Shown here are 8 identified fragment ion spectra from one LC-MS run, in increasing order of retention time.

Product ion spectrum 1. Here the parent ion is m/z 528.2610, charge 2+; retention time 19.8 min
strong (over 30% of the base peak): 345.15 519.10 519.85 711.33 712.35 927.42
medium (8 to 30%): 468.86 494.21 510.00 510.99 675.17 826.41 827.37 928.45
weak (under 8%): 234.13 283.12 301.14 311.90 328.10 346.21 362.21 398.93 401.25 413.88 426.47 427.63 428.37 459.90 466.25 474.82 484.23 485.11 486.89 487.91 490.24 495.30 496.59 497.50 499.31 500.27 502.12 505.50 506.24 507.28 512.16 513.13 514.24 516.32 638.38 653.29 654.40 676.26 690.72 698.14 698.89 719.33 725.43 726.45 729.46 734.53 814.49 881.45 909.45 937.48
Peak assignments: b3-NH3 328.10 | b3 345.15 | precursor-H2O^2+ 519.10 | y5 711.33 | y5 13C 712.35 | y6 826.41 | y6 13C 827.37 | b7 881.45 | y7-H2O 909.45 | y7 927.42 | y7 13C 928.45
Sequence: KTDPYFER (strong, 85%)

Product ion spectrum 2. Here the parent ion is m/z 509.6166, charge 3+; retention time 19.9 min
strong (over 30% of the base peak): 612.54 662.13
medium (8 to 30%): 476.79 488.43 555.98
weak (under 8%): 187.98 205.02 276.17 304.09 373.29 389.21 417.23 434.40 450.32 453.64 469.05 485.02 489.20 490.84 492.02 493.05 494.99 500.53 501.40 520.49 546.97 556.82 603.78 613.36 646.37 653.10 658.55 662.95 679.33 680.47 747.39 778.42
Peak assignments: b2 205.02 | b3 304.09 | b4 417.23 | b5 488.43 | y10^2+ 520.49 | y11^2+ 555.98 | y12^2+ 612.54 | y13^2+ 662.13
Sequence: GM[Oxidation]VLAATGSITPHKK (strong, 90%)

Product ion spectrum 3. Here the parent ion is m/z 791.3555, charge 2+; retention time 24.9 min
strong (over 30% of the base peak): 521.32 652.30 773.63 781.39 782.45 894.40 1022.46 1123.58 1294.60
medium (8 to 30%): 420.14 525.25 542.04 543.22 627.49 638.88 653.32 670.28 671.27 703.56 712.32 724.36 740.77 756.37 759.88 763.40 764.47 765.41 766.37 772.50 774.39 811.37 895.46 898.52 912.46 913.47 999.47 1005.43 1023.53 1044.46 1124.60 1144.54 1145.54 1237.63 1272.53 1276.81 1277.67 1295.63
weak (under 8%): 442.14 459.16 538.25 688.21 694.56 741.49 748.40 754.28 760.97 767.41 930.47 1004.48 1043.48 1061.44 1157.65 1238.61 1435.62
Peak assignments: y4 420.14 | b5-NH3 442.14 | b5 459.16 | y5 521.32 | b6-NH3 543.22 | y6 652.30 | y6 13C 653.32 | b7-H2O 670.28 | b7 688.21 | y13^2+ 712.32 | y14^2+ 740.77 | y7 781.39 | y8 894.40 | y8 13C 895.46 | b9-H2O 912.46 | b9-NH3 913.47 | b9 930.47 | y9-H2O 1004.48 | y9-NH3 1005.43 | y9 1022.46 | y9 13C 1023.53 | b10-H2O 1043.48 | b10-NH3 1044.46 | b10 1061.44 | y10 1123.58 | y10 13C 1124.60 | b11-H2O 1144.54 | b11-NH3 1145.54 | y11 1237.63 | y11 13C 1238.61 | y12 1294.60 | y12 13C 1295.63 | b14 1435.62
Sequence: TGEGNTQIEMTSADK (very strong, 99%)

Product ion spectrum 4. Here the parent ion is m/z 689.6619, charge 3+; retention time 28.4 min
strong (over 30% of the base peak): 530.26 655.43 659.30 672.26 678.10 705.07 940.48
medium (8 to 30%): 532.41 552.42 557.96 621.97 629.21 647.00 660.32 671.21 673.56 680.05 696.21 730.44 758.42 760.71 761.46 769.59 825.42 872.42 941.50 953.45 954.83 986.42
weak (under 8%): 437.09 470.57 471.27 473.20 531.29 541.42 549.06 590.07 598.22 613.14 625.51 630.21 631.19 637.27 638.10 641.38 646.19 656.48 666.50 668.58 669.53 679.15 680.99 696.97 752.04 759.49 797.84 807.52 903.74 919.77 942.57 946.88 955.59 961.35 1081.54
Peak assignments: y4 473.20 | y5 530.26 | y5 13C 531.29 | b10-H2O^2+ 532.41 | b10^2+ 541.42 | y10^2+ 557.96 | y11^2+ 621.97 | y6-H2O 641.38 | b12^2+ 655.43 | y6 659.30 | y6 13C 660.32 | y12^2+ 678.10 | b13^2+ 705.07 | y7 758.42 | y7 13C 759.49 | b14^2+ 769.59 | b15^2+ 797.84 | b8 825.42 | y8 872.42 | b9 953.45 | y17^2+ 954.83 | y9 986.42 | b10 1081.54
Sequence: GTTDLHSIQQNNVEGPNDK (very strong, 99%)

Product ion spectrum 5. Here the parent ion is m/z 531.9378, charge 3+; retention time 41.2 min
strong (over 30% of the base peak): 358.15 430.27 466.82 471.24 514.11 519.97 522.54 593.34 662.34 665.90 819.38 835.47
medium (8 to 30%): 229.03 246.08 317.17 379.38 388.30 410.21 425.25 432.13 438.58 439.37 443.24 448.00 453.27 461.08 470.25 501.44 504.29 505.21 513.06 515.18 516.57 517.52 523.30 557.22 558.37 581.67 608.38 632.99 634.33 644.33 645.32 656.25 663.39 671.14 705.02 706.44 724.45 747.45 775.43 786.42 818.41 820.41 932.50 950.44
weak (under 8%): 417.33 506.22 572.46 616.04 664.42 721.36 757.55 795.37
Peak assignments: y2 246.08 | y7^2+ 388.30 | b8^2+ 410.21 | y4 432.13 | b9^2+ 466.82 | b5 470.25 | b10-H2O^2+ 522.54 | b11^2+ 581.67 | b12-H2O^2+ 608.38 | y6-H2O 644.33 | y6-H2O 13C 645.32 | b7 656.25 | y6 662.34 | y6 13C 663.39 | b13-H2O^2+ 665.90 | b14^2+ 724.45 | y7 775.43 | b8 819.38 | b8 13C 820.41 | b9 932.50
Sequence: TPAVTGEYLETADVK (strong, 90%)

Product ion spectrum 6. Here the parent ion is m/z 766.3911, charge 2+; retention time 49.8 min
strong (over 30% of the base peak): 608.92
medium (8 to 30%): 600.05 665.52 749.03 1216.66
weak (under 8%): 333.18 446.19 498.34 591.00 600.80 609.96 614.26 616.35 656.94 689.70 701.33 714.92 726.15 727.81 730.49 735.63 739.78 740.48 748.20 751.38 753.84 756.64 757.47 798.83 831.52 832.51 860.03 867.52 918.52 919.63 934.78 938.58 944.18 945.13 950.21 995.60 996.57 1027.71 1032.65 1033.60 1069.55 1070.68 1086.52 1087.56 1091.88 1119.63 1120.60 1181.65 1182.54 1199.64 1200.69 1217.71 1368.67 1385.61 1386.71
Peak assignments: y2 333.18 | y3 446.19 | y11-H2O^2+ 600.05 | y11^2+ 608.92 | y5 616.35 | y12^2+ 665.52 | y6 730.49 | precursor-H2O^2+ 757.47 | y7 831.52 | y7 13C 832.51 | y8 918.52 | y8 13C 919.63 | y9 1032.65 | y9 13C 1033.60 | b11 1086.52 | b11 13C 1087.56 | y10 1119.63 | y10 13C 1120.60 | y11 1216.66 | y11 13C 1217.71 | b13 1385.61 | b13 13C 1386.71
Sequence: SDLPSNSTNGLLWK (very strong, 99%)

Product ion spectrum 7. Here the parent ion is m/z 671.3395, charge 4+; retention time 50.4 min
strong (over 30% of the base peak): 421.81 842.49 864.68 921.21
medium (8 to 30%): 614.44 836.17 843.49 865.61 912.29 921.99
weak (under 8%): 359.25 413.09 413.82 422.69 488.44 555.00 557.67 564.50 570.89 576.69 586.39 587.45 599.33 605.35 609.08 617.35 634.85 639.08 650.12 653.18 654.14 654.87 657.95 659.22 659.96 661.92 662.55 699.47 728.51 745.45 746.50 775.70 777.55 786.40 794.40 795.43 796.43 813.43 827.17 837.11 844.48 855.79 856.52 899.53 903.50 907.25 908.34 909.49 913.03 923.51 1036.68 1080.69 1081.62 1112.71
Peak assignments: y7^2+ 421.81 | y5-H2O 599.33 | b17^3+ 614.44 | y5 617.35 | y6 745.45 | y6 13C 746.50 | b14^2+ 786.40 | b7 795.43 | b7 13C 796.43 | b15^2+ 836.17 | y7 842.49 | y7 13C 843.49 | b16^2+ 864.68 | b17-H2O^2+ 912.29 | b17^2+ 921.21
Sequence: QVHDSVEFSIKDEGVGIPQEEIAR (very strong, 99%)

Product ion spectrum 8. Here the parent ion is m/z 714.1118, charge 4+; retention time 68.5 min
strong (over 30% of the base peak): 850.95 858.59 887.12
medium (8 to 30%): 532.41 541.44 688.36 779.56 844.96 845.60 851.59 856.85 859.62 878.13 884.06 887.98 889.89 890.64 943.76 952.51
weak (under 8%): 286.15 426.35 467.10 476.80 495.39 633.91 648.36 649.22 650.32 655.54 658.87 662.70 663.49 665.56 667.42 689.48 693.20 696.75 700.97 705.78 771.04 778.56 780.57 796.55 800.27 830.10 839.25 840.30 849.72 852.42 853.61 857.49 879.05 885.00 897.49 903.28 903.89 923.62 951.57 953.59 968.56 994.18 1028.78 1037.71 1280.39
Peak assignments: b3 286.15 | y9^2+ or b11^2+ 541.44 | b7 667.42 | y6 688.36 | y6 13C 689.48 | y13^2+ 779.56 | y7 851.59 | y7 13C 852.42 | y15^2+ 858.59 | b18-H2O^2+ or y16-H2O^2+ 878.13 | y16^2+ or b18^2+ 887.12 | y17^2+ 943.76 | y8 952.51 | y8 13C 953.59 | b10 968.56 | y18^2+ 994.18 | y19^2+ 1037.71
Sequence: SVVPGQVISTLGGTFTNNETYDQQGLK (very strong, 99%)

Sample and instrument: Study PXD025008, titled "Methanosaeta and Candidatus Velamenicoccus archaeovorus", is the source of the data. Sample details: run type: fraction series; organism: Methanosaeta and Candidatus Velamenicoccus archaeovorus (enrichment culture); material: cells; medium: methanogenic medium with limonene as carbon source; extract: 10 000 S pellet (10kS cells); fraction: gel slice 01. The enzyme used for digestion was trypsin. Peptides were fragmented with CID and the spectra were recorded on LTQ Orbitrap Velos. Low-resolution MS/MS; allow 0.5 m/z on fragment masses.